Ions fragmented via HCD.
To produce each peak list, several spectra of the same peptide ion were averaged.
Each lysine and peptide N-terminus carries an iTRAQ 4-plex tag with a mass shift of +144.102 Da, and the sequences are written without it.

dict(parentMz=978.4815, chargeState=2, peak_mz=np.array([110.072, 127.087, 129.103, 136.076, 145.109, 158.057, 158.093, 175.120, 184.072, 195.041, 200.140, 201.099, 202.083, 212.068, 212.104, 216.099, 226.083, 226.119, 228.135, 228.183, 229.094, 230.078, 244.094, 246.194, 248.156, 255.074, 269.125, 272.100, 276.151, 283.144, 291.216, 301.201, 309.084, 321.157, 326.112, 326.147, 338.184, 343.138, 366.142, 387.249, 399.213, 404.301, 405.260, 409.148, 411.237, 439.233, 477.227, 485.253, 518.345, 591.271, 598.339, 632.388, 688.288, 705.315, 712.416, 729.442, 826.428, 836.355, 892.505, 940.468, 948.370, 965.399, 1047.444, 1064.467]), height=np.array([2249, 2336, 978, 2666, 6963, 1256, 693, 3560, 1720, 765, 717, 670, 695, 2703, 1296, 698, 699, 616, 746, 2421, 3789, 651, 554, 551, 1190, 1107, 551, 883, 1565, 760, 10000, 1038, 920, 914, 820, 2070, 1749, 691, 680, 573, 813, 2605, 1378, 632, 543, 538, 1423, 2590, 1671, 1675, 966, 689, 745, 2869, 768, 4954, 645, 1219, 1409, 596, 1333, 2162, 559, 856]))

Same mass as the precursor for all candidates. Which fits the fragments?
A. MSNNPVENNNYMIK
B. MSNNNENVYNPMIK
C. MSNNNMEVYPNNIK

C, i.e. MSNNNMEVYPNNIK.

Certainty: 0.99
Interpreted peaks: 136.076 is imm. Y | 145.109 is cleaved tag | 184.072 is int(SN-H2O) | 200.140 is int(NI-CO) | 201.099 is int(NN-CO) | 202.083 is int(SN) | 212.104 is int(PN) | 228.135 is int(NI) | 229.094 is int(NN) | 248.156 is a1 | 276.151 is b1 | 291.216 is y1 | 326.147 is int(PNN) | 343.138 is int(NNN) | 404.301 is y2 | 439.233 is int(PNNI) | 477.227 is b3 | 518.345 is y3 | 591.271 is b4 | 632.388 is y4 | 688.288 is b5-NH3 | 705.315 is b5 | 712.416 is y5-NH3 | 729.442 is y5 | 836.355 is b6 | 892.505 is y6 | 948.370 is b7-NH3 | 965.399 is b7 | 1047.444 is b8-NH3 | 1064.467 is b8